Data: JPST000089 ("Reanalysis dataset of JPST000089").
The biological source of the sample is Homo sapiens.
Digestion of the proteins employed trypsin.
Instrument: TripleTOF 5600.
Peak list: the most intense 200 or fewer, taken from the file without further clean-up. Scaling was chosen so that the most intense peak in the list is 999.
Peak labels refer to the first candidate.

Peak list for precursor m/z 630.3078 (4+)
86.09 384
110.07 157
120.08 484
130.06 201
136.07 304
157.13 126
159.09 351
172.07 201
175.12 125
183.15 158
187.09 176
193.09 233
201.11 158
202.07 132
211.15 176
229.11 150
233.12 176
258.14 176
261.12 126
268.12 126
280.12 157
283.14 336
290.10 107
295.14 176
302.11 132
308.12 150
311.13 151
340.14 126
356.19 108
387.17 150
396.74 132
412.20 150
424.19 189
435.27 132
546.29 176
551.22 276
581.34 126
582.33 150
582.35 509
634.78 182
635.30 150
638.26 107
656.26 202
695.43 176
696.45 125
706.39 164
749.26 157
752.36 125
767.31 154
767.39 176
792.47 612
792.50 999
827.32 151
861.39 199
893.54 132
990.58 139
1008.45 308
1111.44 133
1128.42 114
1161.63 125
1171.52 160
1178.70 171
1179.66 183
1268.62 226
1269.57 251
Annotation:
ion	m/z
y1	175.12
y3	435.27
y4	582.33
y5	695.43
y6	792.47
y6(2+)	396.74
y7	893.54
b2	311.13
b5	656.26
b7	827.32
b9	1128.42
a2	283.14
W immonium	159.09
Sequence: FYTEDGNWDLVGNNTPIFFIR
Reliability: almost certain, 99%
Theoretical neutral mass: 2517.1965 Da
Intensity explained: 21%
Backbone bonds with an ion: 10 of 20
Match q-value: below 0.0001
Order taken from the database: F1-Y2, T3-D5, G6-N7, W8-D9, L10-N14, F19-I20